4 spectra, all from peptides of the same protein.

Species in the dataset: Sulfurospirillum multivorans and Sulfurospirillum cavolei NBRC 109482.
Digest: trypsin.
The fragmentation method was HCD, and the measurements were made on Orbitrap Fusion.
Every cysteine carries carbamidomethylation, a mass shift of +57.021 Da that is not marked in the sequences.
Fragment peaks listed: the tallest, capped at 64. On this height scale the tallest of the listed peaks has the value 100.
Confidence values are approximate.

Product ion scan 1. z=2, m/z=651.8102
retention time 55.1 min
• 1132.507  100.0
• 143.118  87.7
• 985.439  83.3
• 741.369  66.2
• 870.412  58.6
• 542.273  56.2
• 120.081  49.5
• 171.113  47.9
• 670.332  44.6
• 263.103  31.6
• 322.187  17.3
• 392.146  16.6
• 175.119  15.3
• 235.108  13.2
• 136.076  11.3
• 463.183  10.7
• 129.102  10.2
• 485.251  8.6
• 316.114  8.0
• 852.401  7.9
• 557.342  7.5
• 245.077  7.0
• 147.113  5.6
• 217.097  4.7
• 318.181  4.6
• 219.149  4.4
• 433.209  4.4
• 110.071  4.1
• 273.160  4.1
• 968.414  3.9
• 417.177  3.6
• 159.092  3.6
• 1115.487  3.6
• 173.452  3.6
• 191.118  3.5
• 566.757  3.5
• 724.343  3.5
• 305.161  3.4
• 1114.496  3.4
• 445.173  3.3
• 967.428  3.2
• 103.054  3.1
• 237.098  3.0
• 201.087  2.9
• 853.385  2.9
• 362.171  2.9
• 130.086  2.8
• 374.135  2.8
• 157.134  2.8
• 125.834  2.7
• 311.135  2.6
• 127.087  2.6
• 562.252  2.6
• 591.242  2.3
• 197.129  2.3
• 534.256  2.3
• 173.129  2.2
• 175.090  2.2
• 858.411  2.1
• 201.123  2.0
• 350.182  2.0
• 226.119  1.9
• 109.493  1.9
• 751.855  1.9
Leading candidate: AVFDEAQGYFR
Match probability: 99%
Ions assigned:
• 1132.507  100.0 y9
• 143.118  87.7 a2
• 985.439  83.3 y8
• 741.369  66.2 y6
• 870.412  58.6 y7
• 542.273  56.2 y4
• 120.081  49.5 imm F
• 171.113  47.9 b2
• 670.332  44.6 y5
• 263.103  31.6 FD internal
• 322.187  17.3 y2
• 392.146  16.6 FDE internal
• 175.119  15.3 y1
• 235.108  13.2 FD-CO internal
• 136.076  11.3 imm Y
• 463.183  10.7 FDEA internal
• 129.102  10.2 ?
• 485.251  8.6 y3
• 316.114  8.0 DEA internal
• 852.401  7.9 y7-H2O
• 557.342  7.5 ?
• 245.077  7.0 DE internal
• 147.113  5.6 ?
• 217.097  4.7 ?
• 318.181  4.6 b3
• 219.149  4.4 ?
• 433.209  4.4 b4
• 110.071  4.1 ?
• 273.160  4.1 ?
• 968.414  3.9 y8-NH3
• 417.177  3.6 ?
• 159.092  3.6 ?
• 1115.487  3.6 y9-NH3
• 173.452  3.6 ?
• 191.118  3.5 ?
• 566.757  3.5 y9^2
• 724.343  3.5 y6-NH3
• 305.161  3.4 y2-NH3
• 1114.496  3.4 y9-H2O
• 445.173  3.3 ?
• 967.428  3.2 y8-H2O
• 103.054  3.1 ?
• 237.098  3.0 ?
• 201.087  2.9 EA internal
• 853.385  2.9 y7-NH3
• 362.171  2.9 VFD internal
• 130.086  2.8 ?
• 374.135  2.8 FDE-H2O internal
• 157.134  2.8 ?
• 125.834  2.7 ?
• 311.135  2.6 ?
• 127.087  2.6 ?
• 562.252  2.6 b5
• 591.242  2.3 ?
• 197.129  2.3 ?
• 534.256  2.3 a5
• 173.129  2.2 ?
• 175.090  2.2 ?
• 858.411  2.1 ?
• 201.123  2.0 ?
• 350.182  2.0 ?
• 226.119  1.9 ?
• 109.493  1.9 ?
• 751.855  1.9 ?

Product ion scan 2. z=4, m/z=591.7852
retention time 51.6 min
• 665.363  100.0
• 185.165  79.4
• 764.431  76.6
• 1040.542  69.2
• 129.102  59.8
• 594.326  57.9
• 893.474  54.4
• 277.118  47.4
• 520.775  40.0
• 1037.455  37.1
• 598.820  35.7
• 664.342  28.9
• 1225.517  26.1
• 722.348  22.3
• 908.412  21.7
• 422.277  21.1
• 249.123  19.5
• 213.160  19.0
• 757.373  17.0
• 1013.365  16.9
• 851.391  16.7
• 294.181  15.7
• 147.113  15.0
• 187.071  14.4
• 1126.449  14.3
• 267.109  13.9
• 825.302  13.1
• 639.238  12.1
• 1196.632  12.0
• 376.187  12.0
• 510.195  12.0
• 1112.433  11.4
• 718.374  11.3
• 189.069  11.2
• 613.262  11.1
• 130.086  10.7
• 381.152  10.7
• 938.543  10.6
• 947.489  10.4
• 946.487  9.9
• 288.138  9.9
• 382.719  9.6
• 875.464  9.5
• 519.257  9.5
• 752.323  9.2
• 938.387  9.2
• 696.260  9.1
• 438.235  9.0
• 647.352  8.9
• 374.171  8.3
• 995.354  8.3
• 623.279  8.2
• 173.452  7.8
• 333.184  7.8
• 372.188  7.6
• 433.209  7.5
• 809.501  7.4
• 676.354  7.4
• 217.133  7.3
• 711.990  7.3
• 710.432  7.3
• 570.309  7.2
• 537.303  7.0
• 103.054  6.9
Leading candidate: VIEHNEEGEMGVFEVAGDKFK
Match probability: 99%
Ions assigned:
• 665.363  100.0 y6
• 185.165  79.4 a2
• 764.431  76.6 y7
• 1040.542  69.2 y9
• 129.102  59.8 y1-H2O
• 594.326  57.9 y5
• 893.474  54.4 y8
• 277.118  47.4 FE internal
• 520.775  40.0 y9^2
• 1037.455  37.1 b9
• 598.820  35.7 y11^2
• 664.342  28.9 y12^2
• 1225.517  26.1 b11
• 722.348  22.3 b6
• 908.412  21.7 b8
• 422.277  21.1 y3
• 249.123  19.5 FE-CO internal
• 213.160  19.0 b2
• 757.373  17.0 y14^2
• 1013.365  16.9 ?
• 851.391  16.7 b7
• 294.181  15.7 y2
• 147.113  15.0 y1
• 187.071  14.4 EG internal
• 1126.449  14.3 ?
• 267.109  13.9 EH internal
• 825.302  13.1 ?
• 639.238  12.1 ?
• 1196.632  12.0 y11
• 376.187  12.0 VFE internal
• 510.195  12.0 EHNE internal
• 1112.433  11.4 ?
• 718.374  11.3 ?
• 189.069  11.2 MG internal
• 613.262  11.1 b11^2
• 130.086  10.7 y1-NH3
• 381.152  10.7 EHN internal
• 938.543  10.6 ?
• 947.489  10.4 ?
• 946.487  9.9 ?
• 288.138  9.9 MGV internal
• 382.719  9.6 y7^2
• 875.464  9.5 y8-H2O
• 519.257  9.5 ?
• 752.323  9.2 ?
• 938.387  9.2 ?
• 696.260  9.1 ?
• 438.235  9.0 y8-H2O^2
• 647.352  8.9 y6-H2O
• 374.171  8.3 ?
• 995.354  8.3 ?
• 623.279  8.2 ?
• 173.452  7.8 ?
• 333.184  7.8 y6^2
• 372.188  7.6 AGDK internal
• 433.209  7.5 GVFE internal
• 809.501  7.4 ?
• 676.354  7.4 ?
• 217.133  7.3 ?
• 711.990  7.3 ?
• 710.432  7.3 ?
• 570.309  7.2 y10^2
• 537.303  7.0 y4
• 103.054  6.9 ?

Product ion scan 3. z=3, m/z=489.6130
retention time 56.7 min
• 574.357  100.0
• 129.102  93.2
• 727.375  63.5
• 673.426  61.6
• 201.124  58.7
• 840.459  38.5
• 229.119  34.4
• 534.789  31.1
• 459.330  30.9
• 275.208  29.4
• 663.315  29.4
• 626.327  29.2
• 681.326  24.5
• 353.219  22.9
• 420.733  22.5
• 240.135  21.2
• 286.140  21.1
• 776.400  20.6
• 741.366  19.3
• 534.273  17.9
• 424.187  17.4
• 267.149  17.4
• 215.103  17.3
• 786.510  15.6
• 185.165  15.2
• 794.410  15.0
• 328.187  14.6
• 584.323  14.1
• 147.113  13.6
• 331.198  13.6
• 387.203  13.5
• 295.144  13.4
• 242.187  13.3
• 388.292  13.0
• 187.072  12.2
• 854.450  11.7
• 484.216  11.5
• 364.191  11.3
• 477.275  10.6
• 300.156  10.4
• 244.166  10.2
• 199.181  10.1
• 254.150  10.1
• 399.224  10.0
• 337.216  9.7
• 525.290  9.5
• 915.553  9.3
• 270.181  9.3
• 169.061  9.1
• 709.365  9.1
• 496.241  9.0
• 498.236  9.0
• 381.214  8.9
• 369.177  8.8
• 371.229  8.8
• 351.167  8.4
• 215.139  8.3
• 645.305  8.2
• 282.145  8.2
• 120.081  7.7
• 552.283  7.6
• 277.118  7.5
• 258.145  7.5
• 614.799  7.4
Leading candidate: EKFFEIVDALKK
Match probability: 99%
Ions assigned:
• 574.357  100.0 y5
• 129.102  93.2 y1-H2O
• 727.375  63.5 ?
• 673.426  61.6 y6
• 201.124  58.7 ?
• 840.459  38.5 ?
• 229.119  34.4 ?
• 534.789  31.1 ?
• 459.330  30.9 y4
• 275.208  29.4 y2
• 663.315  29.4 b5-H2O
• 626.327  29.2 ?
• 681.326  24.5 b5
• 353.219  22.9 ?
• 420.733  22.5 ?
• 240.135  21.2 b2-H2O
• 286.140  21.1 VDA internal
• 776.400  20.6 b6-H2O
• 741.366  19.3 ?
• 534.273  17.9 b4-H2O
• 424.187  17.4 FFE internal
• 267.149  17.4 ?
• 215.103  17.3 ?
• 786.510  15.6 y7
• 185.165  15.2 ?
• 794.410  15.0 b6
• 328.187  14.6 IVD internal
• 584.323  14.1 ?
• 147.113  13.6 y1
• 331.198  13.6 ?
• 387.203  13.5 b3-H2O
• 295.144  13.4 ?
• 242.187  13.3 ?
• 388.292  13.0 y3
• 187.072  12.2 ?
• 854.450  11.7 ?
• 484.216  11.5 ?
• 364.191  11.3 ?
• 477.275  10.6 ?
• 300.156  10.4 ?
• 244.166  10.2 ?
• 199.181  10.1 ?
• 254.150  10.1 ?
• 399.224  10.0 ?
• 337.216  9.7 y6^2
• 525.290  9.5 ?
• 915.553  9.3 y8
• 270.181  9.3 ?
• 169.061  9.1 ?
• 709.365  9.1 ?
• 496.241  9.0 b8-NH3^2
• 498.236  9.0 ?
• 381.214  8.9 ?
• 369.177  8.8 ?
• 371.229  8.8 ?
• 351.167  8.4 ?
• 215.139  8.3 ?
• 645.305  8.2 ?
• 282.145  8.2 ?
• 120.081  7.7 imm F
• 552.283  7.6 b4
• 277.118  7.5 ?
• 258.145  7.5 b2
• 614.799  7.4 ?
Further peaks fit a co-eluting peptide: EGLVDILTSAHSPK, 3+, precursor 489.60. Ions: b2 187.072, y2 244.166, b3 300.156, y3 331.198, b4 399.224, y6 626.327, y7 727.375, y8 840.459

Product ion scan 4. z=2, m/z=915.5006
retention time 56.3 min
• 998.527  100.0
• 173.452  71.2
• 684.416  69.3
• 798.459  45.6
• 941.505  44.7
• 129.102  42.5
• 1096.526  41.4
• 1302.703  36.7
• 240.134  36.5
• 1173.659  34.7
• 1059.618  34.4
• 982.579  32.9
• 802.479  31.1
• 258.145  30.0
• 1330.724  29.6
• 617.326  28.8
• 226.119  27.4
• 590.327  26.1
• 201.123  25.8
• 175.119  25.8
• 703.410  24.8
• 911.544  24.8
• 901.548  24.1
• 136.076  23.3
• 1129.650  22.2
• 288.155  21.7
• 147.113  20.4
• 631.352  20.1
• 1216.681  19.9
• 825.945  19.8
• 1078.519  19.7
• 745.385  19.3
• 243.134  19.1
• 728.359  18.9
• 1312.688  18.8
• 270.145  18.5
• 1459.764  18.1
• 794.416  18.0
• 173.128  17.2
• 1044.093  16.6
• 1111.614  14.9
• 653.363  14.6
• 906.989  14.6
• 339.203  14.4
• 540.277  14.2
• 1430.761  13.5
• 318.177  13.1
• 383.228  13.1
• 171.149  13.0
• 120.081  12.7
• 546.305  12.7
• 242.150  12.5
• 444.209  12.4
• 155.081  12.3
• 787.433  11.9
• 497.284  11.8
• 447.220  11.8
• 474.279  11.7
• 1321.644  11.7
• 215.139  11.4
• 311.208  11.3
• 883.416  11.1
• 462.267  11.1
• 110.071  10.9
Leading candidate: ASVLENSFALNPLNGRK
Match probability: 99%
Ions assigned:
• 998.527  100.0 ?
• 173.452  71.2 ?
• 684.416  69.3 y6
• 798.459  45.6 y7
• 941.505  44.7 ?
• 129.102  42.5 y1-H2O
• 1096.526  41.4 ?
• 1302.703  36.7 ?
• 240.134  36.5 b3-H2O
• 1173.659  34.7 ?
• 1059.618  34.4 ?
• 982.579  32.9 y9
• 802.479  31.1 ?
• 258.145  30.0 b3
• 1330.724  29.6 y12
• 617.326  28.8 ?
• 226.119  27.4 ?
• 590.327  26.1 ?
• 201.123  25.8 ?
• 175.119  25.8 ?
• 703.410  24.8 ?
• 911.544  24.8 y8
• 901.548  24.1 ?
• 136.076  23.3 ?
• 1129.650  22.2 y10
• 288.155  21.7 ?
• 147.113  20.4 y1
• 631.352  20.1 ?
• 1216.681  19.9 y11
• 825.945  19.8 ?
• 1078.519  19.7 ?
• 745.385  19.3 ?
• 243.134  19.1 ?
• 728.359  18.9 ?
• 1312.688  18.8 ?
• 270.145  18.5 ?
• 1459.764  18.1 y13
• 794.416  18.0 ?
• 173.128  17.2 ?
• 1044.093  16.6 ?
• 1111.614  14.9 ?
• 653.363  14.6 ?
• 906.989  14.6 prec-NH3^2
• 339.203  14.4 ?
• 540.277  14.2 ?
• 1430.761  13.5 ?
• 318.177  13.1 ?
• 383.228  13.1 ?
• 171.149  13.0 ?
• 120.081  12.7 imm F
• 546.305  12.7 ?
• 242.150  12.5 ?
• 444.209  12.4 LENS internal
• 155.081  12.3 ?
• 787.433  11.9 ?
• 497.284  11.8 ?
• 447.220  11.8 ?
• 474.279  11.7 y4
• 1321.644  11.7 ?
• 215.139  11.4 ?
• 311.208  11.3 ?
• 883.416  11.1 ?
• 462.267  11.1 ?
• 110.071  10.9 ?

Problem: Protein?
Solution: Isoleucine--tRNA ligase (ileS, A0AA86E1M9, Sulfurospirillum multivorans).

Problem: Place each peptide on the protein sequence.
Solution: ASVLENSFALNPLNGRK (292-308), AVFDEAQGYFR (700-710), EKFFEIVDALKK (820-831), VIEHNEEGEMGVFEVAGDKFK (867-887).

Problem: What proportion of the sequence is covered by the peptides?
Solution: Residues covered: 61; residues in the protein: 920; coverage: 7%.